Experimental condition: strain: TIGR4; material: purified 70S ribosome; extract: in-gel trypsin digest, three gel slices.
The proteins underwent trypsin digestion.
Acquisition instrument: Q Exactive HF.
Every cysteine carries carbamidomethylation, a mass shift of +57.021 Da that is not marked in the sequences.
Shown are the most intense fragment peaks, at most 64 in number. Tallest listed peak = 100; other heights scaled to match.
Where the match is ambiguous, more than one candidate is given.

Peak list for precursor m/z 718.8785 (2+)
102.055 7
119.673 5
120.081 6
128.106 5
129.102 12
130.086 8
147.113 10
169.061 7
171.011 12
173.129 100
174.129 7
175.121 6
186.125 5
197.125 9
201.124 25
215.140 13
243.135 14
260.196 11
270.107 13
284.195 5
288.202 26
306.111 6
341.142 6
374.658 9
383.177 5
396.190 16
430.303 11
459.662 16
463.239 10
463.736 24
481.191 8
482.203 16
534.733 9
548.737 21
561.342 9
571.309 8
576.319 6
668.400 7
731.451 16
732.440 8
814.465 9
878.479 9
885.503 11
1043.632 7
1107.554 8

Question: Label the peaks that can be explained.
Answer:
147.113	y1 +K
260.196	y2 +L
430.303	y4 +GL
561.342	y5 +M
731.451	y7 +GI
878.479	y8 +M[Oxidation]
201.124	b2 +SI
129.102	y1-H2O
130.086	y1-NH3
173.129	a2
284.195	int GLL
102.055	immonium E

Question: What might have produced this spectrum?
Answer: SIEGTAM[Oxidation]GIMGLLK [99%]